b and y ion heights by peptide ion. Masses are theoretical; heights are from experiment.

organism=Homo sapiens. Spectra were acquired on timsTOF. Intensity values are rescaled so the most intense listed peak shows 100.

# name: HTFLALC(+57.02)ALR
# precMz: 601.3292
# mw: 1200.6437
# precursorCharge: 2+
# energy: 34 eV
 mass/charge       height        label
======================================
     239.114           39           b2
     386.182           27           b3
     499.266          100           b4
     519.271           45           y4
     570.303           59           b5
     632.355           51           y5
     703.392           59           y6
     816.476           30           y7
     963.544           72           y8
    1064.592           51           y9
END

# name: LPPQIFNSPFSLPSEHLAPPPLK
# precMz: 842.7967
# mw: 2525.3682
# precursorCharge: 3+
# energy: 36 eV
 mass/charge       height        label
======================================
     436.771          100         y8++
     551.355           41           y5
     593.335          100        y11++
     622.392           59           y6
     696.408           82           b6
     810.451           21           b7
     815.454           64        y15++
     872.535           51           y8
     897.483           70           b8
     988.517           53        b18++
    1341.720           56          b12
END

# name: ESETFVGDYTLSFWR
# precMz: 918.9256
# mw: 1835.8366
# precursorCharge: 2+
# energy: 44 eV
 mass/charge       height        label
======================================
     361.198           55           y2
     447.172           60           b4
     508.267           97           y3
     594.241           78           b5
     595.299           86           y4
     693.309           29           b6
     708.383           54           y5
     809.430           10           y6
     865.357           53           b8
     972.494           83           y7
    1087.521           53           y8
    1144.542          100           y9
    1243.611           10          y10
END

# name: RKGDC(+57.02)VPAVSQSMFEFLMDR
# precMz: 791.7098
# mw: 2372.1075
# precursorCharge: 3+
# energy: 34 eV
 mass/charge       height        label
======================================
     421.186           59           y3
     442.724           60         b8++
     457.252           26           b4
     492.258          100         b9++
     535.774           57        b10++
     599.804           55        b11++
     652.294           25        y10++
     681.339           39           y5
     716.351           52           b6
     810.381           14           y6
     957.450           28           y7
     983.509           68           b9
    1042.492           36        b18++
END

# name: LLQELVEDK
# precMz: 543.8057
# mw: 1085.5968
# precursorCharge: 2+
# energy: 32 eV
 mass/charge       height        label
======================================
     391.182           48           y3
     484.277           42           b4
     490.251           54           y4
     603.335          100           y5
     732.377           49           y6
     860.436           42           y7
     973.520           49           y8
END

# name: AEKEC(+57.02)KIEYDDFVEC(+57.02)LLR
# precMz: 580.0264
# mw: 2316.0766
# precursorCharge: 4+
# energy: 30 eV
 mass/charge       height        label
======================================
     288.203           90           y2
     401.287           37           y3
     561.318           57           y4
     690.360           72           y5
     691.301          100        b11++
     764.835           70        b12++
     789.429           45           y6
     814.369           21        b13++
     988.477           54           b8
END

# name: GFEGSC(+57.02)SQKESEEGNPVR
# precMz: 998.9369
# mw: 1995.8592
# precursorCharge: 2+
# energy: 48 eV
 mass/charge       height        label
======================================
     371.240           88           y3
     485.283           31           y4
     542.305           32           y5
     800.390           71           y7
     887.422          100           y8
    1016.464           77           y9
END

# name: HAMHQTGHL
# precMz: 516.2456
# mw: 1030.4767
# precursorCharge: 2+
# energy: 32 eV
 mass/charge       height        label
======================================
     269.161           62           y2
     340.144           72           b3
     427.230           48           y4
     477.203           28           b4
     555.289           30           y5
     605.261           40           b5
     692.347           56           y6
     706.309           83           b6
     763.330          100           b7
     823.388           83           y7
     894.425           34           y8
     900.389           31           b8
END

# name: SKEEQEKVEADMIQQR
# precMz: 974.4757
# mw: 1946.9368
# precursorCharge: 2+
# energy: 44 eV
 mass/charge       height        label
======================================
     431.236           64           y3
     474.219          100           b4
     602.278           57           b5
     675.361           55           y5
     859.416           74           b7
     861.425           26           y7
    1089.536           54           y9
    1158.564           52          b10
    1217.631           25          y10
END

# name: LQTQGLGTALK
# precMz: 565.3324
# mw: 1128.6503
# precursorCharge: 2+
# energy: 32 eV
 mass/charge       height        label
======================================
     242.150           27           b2
     331.234           26           y3
     343.198           16           b3
     432.282           21           y4
     489.303           41           y5
     602.387           15           y6
     641.362           10           b6
     659.409           69           y7
     787.467           49           y8
     799.431           14           b8
     888.515          100           y9
     983.552           11          b10
    1016.573           18          y10
END

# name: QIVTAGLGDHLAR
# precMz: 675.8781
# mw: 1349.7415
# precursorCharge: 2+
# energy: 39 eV
 mass/charge       height        label
======================================
     246.156           60           y2
     341.218            9           b3
     359.240           60           y3
     442.266           87           b4
     496.299           84           y4
     513.303           31           b5
     611.326           87           y5
     668.347           66           y6
     781.432           43           y7
     838.453          100           y8
     909.490           79           y9
     992.516           43          b10
    1010.538           97          y10
    1109.606           97          y11
END

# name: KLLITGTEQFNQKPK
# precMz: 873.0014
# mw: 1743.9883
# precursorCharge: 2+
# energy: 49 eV
 mass/charge       height        label
======================================
     355.270           73           b3
     468.354          100           b4
     569.402           26           b5
     614.362           25           y5
     727.471           61           b7
     761.430           31           y6
     856.514           34           b8
    1176.601           49          y10
    1277.648           56          y11
    1390.733           53          y12
    1503.817           28          y13
END

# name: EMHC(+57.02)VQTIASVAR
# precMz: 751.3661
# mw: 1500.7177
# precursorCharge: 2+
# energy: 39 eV
 mass/charge       height        label
======================================
     398.149           58           b3
     717.425          100           y7
     845.484           77           y8
     886.355           39           b7
    1104.583           56          y10
    1372.682           53          y12
END